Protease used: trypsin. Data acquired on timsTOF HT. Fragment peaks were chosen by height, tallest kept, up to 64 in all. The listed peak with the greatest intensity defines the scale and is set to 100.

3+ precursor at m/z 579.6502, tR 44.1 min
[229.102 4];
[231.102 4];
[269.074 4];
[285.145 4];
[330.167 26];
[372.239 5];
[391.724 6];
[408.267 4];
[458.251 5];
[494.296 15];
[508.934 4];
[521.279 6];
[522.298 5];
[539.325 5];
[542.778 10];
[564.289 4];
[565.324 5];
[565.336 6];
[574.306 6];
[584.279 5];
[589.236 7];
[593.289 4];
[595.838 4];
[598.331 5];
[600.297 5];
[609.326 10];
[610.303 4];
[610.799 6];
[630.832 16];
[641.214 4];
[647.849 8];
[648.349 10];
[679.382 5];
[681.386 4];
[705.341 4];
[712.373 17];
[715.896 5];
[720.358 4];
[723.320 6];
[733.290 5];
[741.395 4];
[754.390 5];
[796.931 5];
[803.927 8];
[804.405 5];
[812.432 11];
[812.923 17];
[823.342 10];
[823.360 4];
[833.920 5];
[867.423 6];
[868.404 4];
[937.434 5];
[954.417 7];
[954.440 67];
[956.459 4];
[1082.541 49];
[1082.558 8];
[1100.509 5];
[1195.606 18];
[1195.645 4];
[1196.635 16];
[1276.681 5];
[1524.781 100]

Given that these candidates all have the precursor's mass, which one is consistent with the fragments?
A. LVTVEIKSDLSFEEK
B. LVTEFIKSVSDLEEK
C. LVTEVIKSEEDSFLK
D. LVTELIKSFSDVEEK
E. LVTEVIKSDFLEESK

The answer is C.

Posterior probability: 99%
Ions assigned:
y4 494.296
y5 609.326
y7 867.423
y8 954.440
y9 1082.541
y10 1195.606
y11²⁺ 647.849
y12²⁺ 712.373
y13 1524.781
y13³⁺ 508.934
y14²⁺ 812.432
y6-H2O 720.358
y11-H2O 1276.681
y13-NH3²⁺ 754.390
y14-NH3²⁺ 803.927
int VTE 330.167
y11²⁺ 13C 648.349